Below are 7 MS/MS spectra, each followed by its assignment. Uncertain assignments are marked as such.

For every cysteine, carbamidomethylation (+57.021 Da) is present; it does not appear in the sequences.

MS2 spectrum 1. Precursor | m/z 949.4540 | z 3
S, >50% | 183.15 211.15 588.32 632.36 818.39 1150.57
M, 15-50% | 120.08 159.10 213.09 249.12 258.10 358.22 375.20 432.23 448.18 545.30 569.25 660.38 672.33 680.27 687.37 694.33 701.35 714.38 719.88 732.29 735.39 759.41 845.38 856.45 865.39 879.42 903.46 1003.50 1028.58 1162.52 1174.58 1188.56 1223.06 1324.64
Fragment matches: no assignments
Match: no confident match
Precursor neutral mass: 2845.340 Da

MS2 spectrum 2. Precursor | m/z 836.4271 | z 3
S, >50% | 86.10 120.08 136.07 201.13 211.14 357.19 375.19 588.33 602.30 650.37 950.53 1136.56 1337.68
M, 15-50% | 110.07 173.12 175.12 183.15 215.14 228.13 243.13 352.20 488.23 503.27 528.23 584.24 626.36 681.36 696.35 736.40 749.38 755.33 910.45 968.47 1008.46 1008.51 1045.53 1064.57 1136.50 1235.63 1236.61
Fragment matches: no assignments
Match: no confident match
Precursor neutral mass: 2506.259 Da

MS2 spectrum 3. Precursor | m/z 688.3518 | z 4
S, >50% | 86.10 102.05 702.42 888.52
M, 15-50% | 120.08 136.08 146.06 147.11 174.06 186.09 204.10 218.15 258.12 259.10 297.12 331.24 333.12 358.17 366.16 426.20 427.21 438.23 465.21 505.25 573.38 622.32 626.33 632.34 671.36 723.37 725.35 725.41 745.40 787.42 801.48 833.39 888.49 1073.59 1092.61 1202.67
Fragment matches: no assignments
Match: unidentified
Precursor neutral mass: 2749.378 Da

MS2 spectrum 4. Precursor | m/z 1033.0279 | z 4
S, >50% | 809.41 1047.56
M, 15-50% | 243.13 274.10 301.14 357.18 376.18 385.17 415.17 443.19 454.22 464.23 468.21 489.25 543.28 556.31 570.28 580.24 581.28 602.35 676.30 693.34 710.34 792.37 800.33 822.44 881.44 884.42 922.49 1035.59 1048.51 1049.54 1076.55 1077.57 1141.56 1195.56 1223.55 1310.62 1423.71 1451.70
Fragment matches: no assignments
Match: not identified
Precursor neutral mass: 4128.082 Da

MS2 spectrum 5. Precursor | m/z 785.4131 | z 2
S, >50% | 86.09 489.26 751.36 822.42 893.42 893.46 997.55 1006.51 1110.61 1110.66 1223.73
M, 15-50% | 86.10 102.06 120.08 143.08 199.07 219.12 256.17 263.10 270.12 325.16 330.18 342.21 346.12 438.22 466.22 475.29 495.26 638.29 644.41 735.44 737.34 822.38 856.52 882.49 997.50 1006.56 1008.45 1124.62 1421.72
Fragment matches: no assignments
Match: no reliable match
Precursor neutral mass: 1568.812 Da

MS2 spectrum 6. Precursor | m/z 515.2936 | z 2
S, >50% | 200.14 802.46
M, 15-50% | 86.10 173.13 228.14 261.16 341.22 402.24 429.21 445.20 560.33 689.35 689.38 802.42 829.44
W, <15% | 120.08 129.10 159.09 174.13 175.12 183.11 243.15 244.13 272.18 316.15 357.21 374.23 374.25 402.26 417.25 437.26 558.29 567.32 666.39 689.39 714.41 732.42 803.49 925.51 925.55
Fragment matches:
mz,ion
261.16,y(2)
560.33,y(4)
689.38,y(5)
802.46,y(6)
228.14,b(2)
341.22,b(3)
129.10,y(1)-H2O
243.15,y(2)-H2O
244.13,y(2)-NH3
357.21,y(3)-NH3
200.14,a(2)
86.10,Imm-L/I
159.09,Imm-W
Match: NLIEWLNK
Probability: 85%
Competing matches: none
Theoretical neutral mass: 1028.5655 Da | Bond coverage: 4 of 7 | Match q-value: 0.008 | Precursor neutral mass: 1028.573 Da

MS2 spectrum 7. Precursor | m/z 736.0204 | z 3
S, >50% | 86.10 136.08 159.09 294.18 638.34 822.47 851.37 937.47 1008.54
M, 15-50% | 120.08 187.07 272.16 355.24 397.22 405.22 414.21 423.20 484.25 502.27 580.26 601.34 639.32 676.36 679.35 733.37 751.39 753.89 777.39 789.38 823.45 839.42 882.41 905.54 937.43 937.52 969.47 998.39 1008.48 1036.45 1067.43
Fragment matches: no assignments
Match: not identified
Precursor neutral mass: 2205.039 Da

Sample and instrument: The sample was obtained from Homo sapiens. enzyme=trypsin. The mass spectrometer used for acquisition was TripleTOF 5600.